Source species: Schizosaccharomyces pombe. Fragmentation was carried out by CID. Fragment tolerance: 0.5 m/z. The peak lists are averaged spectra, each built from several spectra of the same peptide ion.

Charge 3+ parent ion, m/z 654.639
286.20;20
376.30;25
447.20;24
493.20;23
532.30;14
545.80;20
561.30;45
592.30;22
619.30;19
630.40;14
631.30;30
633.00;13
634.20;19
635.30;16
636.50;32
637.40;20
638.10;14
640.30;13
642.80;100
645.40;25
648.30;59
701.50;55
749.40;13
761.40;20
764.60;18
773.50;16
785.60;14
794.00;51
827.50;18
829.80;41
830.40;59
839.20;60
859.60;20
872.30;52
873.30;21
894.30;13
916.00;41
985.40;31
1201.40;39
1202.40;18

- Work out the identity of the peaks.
  b2 286.20
y3 376.30
y4 447.20
b8 2+ 493.20
b4 532.30
y10 2+ 545.80
y5 561.30
b10-H2O 2+ 592.30
y6-NH3 631.30
y6 648.30
b12 2+ 701.50
b13-H2O 2+ 749.40
y7 761.40
y14 2+ 773.50
b14 2+ 794.00
y15 2+ 839.20
b7 872.30
b7 iso1 873.30
b16 2+ 894.30
b8 985.40
b10 1201.40
b10 iso1 1202.40

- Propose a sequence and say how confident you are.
  VWMDPNEISEISNANSR, 99%

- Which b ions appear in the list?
  b2, b4, b7, b8, b10, b12, b14 and b16.

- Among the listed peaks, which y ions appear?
  y3, y4, y5, y6, y7, y10, y14 and y15.

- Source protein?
  Large ribosomal subunit protein eL19A (rpl1901, P05734), residues 22 to 38 (shared; other genes: 1).